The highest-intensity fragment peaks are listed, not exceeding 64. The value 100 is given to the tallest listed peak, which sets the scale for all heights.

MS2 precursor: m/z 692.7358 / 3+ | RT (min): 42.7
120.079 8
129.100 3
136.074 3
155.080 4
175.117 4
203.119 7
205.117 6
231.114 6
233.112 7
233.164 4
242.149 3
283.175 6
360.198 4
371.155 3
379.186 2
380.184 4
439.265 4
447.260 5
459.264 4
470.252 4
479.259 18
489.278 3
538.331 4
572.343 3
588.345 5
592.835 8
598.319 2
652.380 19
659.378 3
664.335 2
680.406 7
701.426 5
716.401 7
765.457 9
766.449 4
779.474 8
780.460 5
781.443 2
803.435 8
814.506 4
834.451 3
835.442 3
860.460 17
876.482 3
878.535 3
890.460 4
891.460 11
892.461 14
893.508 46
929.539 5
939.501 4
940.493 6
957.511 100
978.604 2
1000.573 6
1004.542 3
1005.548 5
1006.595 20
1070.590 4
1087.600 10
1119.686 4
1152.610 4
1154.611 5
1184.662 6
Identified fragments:
m/z 175.117: y1
m/z 360.198: y3
m/z 459.264: y4
m/z 572.343: y5
m/z 659.378: y6
m/z 716.401: y7
m/z 803.435: y8
m/z 860.460: y9
m/z 957.511: y10
m/z 479.259: y10++
m/z 1070.590: y11
m/z 242.149: b3
m/z 680.406: b7
m/z 779.474: b8
m/z 893.508: b9
m/z 447.260: b9++
m/z 1006.595: b10
m/z 1119.686: b11
m/z 939.501: y10-H2O
m/z 940.493: y10-NH3
m/z 470.252: y10-H2O++
m/z 876.482: b9-NH3
m/z 978.604: a10
m/z 155.080: PG internal
m/z 283.175: PK(+57.02) internal
m/z 439.265: PK(+57.02)GV internal
m/z 538.331: PK(+57.02)GVV internal
Assignment: AGIPK(+57.02)GVVNILPGSGSLVGQR
How sure: 70%
Close rivals: other - 30%
Measured neutral mass: 2075.186 Da

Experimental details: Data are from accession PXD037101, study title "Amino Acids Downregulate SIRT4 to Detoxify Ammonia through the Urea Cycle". Sample origin: Mus musculus. The study asks how amino acids regulate ammonia removal and shows that SIRT4 removes lysine carbamylation from ornithine transcarbamylase (OTC K307) to inactivate it. These two runs are carbamyl-lysine-enriched peptide analyses of mouse liver, used to screen for carbamylated proteins. Recorded for this sample: material: liver; extract: carbamyl-lysine peptide immunoenrichment. Cleaved with trypsin. Acquired on Orbitrap Fusion Lumos with HCD.